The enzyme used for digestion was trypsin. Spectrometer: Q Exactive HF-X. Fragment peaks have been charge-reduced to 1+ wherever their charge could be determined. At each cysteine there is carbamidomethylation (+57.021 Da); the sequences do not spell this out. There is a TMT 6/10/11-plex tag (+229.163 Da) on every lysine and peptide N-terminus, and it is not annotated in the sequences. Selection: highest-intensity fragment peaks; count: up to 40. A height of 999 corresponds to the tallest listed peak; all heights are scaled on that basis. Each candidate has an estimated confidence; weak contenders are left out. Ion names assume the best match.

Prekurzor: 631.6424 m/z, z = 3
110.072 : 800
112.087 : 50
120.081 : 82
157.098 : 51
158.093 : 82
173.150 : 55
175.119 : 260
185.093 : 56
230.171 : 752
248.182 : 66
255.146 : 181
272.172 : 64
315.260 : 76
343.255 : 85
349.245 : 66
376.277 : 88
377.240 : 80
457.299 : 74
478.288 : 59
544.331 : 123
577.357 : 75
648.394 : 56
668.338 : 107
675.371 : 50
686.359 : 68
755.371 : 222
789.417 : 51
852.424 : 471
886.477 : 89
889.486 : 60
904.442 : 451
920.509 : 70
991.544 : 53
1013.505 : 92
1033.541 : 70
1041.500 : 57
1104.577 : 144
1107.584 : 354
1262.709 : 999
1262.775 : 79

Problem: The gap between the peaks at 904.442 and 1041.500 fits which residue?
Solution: Observed difference: 137.058. Matching residue: histidine (H). Residue mass: 137.059.

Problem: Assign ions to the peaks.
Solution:
| m/z | ion |
|---|---|
| 110.072 | H immonium |
| 112.087 | R-NH3 immonium |
| 120.081 | F immonium |
| 157.098 | internal PS-CO |
| 158.093 | y1-NH3 |
| 175.119 | y1 |
| 185.093 | internal PS |
| 230.171 | cleaved tag |
| 315.260 | a1 |
| 343.255 | b1 |
| 457.299 | b2 |
| 544.331 | b3 |
| 668.338 | y6 |
| 675.371 | b4 |
| 755.371 | y7 |
| 789.417 | b6 |
| 852.424 | y8 |
| 904.442 | b7 |
| 1013.505 | a8 |
| 1041.500 | b8 |

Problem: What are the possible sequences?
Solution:
1) INSMGGDHPSFTSGTR (secure, 99%)

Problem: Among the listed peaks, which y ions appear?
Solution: y1, y6, y7 and y8.

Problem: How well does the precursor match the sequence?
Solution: +0.2 ppm, based on a calculated m/z of 631.6423.

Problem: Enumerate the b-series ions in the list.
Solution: b1, b2, b3, b4, b6, b7 and b8.

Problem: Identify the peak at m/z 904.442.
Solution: m/z 904.442 = b7; the first 7 residues (INSMGGD), charge 1+.